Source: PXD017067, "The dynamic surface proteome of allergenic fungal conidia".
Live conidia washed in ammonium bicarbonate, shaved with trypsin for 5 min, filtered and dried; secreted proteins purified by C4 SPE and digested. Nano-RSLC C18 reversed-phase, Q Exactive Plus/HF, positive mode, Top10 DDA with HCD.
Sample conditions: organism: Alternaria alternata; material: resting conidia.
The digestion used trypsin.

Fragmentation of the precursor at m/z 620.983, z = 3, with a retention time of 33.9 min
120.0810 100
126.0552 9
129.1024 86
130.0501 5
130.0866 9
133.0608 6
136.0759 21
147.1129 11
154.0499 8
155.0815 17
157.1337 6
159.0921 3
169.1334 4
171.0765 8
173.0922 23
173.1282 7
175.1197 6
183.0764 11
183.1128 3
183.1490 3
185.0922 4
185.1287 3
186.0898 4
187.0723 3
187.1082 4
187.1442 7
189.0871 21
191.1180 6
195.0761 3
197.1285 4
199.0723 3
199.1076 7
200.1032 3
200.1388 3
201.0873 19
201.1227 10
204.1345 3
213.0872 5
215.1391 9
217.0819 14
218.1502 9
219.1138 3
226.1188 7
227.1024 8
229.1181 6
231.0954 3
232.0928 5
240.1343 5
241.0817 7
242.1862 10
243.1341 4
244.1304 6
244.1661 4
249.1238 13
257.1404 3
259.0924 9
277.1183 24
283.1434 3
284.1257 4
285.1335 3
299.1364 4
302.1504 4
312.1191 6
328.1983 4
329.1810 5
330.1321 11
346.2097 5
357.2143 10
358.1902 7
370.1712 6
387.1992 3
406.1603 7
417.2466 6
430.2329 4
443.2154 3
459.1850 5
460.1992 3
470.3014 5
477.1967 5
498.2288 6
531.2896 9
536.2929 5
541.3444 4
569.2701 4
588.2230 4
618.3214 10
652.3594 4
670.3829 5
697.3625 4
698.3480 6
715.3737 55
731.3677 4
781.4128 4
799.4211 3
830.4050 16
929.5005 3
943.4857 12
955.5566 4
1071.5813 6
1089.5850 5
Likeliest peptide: EAFEEALKLDPSNAQAK
Posterior probability: 98%
Modified residues: none
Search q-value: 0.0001
Source protein: Heat shock protein (AA0117_g7354, A0A4Q4NEJ0)
Location: 91-107
Precursor neutral mass: 1859.927 Da
Peptide ends: one end was not made by the enzyme
Order taken from the database: E1-A2, F3-E4, E5-L7
Assigned peaks: 147.11 = y1; 218.15 = y2; 346.21 = y3; 417.25 = y4; 531.29 = y5; 618.32 = y6; 715.37 = y7; 358.19 = y7^2+; 830.41 = y8; 943.49 = y9; 1071.58 = y10; 536.29 = y10^2+; 201.09 = b2; 477.20 = b4; 129.10 = y1-H2O; 130.09 = y1-NH3; 200.14 = y2-H2O; 201.12 = y2-NH3; 328.20 = y3-H2O; 329.18 = y3-NH3; 697.36 = y7-H2O; 698.35 = y7-NH3; 183.08 = b2-H2O; 459.19 = b4-H2O; 173.09 = a2; 299.14 = int(PSN); 312.12 = int(EEA-H2O); 330.13 = int(EEA); 357.21 = int(KLD); 370.17 = int(PSNA); 406.16 = int(FEE); 443.22 = int(EEAL); 470.30 = int(LKLD); 498.23 = int(PSNAQ); 569.27 = int(PSNAQA); 120.08 = imm(F)